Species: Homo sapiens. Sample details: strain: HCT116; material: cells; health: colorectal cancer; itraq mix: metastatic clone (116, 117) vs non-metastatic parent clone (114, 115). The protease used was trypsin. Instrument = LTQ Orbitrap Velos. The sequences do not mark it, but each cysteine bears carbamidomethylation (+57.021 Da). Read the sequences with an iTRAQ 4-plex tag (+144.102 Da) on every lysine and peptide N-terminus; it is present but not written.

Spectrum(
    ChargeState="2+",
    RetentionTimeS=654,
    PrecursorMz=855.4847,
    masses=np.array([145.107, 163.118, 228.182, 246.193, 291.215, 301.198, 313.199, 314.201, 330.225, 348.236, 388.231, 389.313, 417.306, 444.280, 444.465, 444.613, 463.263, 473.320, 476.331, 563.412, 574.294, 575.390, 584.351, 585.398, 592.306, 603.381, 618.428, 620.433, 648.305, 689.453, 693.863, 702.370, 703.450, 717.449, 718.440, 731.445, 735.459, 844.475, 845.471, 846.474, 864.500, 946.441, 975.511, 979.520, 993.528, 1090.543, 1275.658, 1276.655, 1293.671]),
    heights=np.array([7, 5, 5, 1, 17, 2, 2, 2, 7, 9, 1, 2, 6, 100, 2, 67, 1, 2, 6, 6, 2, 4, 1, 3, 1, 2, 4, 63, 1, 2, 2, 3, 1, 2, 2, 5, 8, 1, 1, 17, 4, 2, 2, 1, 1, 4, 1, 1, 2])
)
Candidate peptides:
* KWQDEDGKK 99%
Mass error: -2.7 ppm
Intensity explained: 40%
Stretches of unproven order: none
Explained peaks:
145.107	cleaved tag
291.215	y1
389.313	a1
417.306	b1
563.412	y2
574.294	EDGK internal
575.390	a2
603.381	b2
620.433	y3
703.450	a3
717.449	y4-18
718.440	y4-17
731.445	b3
735.459	y4
846.474	b4
864.500	y5
975.511	b5
979.520	y6
1090.543	b6
1275.658	y8-18
1276.655	y8-17
1293.671	y8